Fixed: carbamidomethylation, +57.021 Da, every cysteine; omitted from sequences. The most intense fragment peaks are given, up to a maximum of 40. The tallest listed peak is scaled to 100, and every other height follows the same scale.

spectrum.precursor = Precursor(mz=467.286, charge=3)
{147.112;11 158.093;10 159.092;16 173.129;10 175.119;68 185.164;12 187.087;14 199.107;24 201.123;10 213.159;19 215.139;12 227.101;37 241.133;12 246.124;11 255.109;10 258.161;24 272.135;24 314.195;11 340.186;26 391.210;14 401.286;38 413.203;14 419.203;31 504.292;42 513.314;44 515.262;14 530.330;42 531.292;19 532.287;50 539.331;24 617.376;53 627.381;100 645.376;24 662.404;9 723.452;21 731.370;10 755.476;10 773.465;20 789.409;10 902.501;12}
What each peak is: 175.12 = y1+, 401.29 = y3+, 530.33 = y4+, 627.38 = y5+, 314.20 = y5++, 755.48 = y6+, 272.14 = b2+, 419.20 = b3+, 532.29 = b4+, 645.38 = b5+, 773.47 = b6+, 158.09 = y1-NH3+, 255.11 = b2-NH3+, 515.26 = b4-NH3+, 391.21 = a3+, 504.29 = a4+, 617.38 = a5+, 199.11 = internal PE-CO, 227.10 = internal PE, 340.19 = internal PEL
Rank 1: RDFLLKPELLR
Conf.: 0.99
Modified residues: none | Calculated mass: 1398.8347 Da | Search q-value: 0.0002 | Organism: Madurella mycetomatis | Precursor neutral mass: 1398.836 Da | Order taken from the database: R1-D2

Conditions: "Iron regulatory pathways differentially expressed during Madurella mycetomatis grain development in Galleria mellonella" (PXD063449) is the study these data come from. This one is from Madurella mycetomatis. Recorded for this sample: strain: MM55; material: mycelia; treatment: iron limitation; time: 7 days; medium: iron-deplete yeast nitrogen base with glucose and glutamine, pH 6.5; extract: SDS lysate, FASP tryptic digest. Enzyme: trypsin. Peptides were fragmented with HCD and the spectra were recorded on Q Exactive.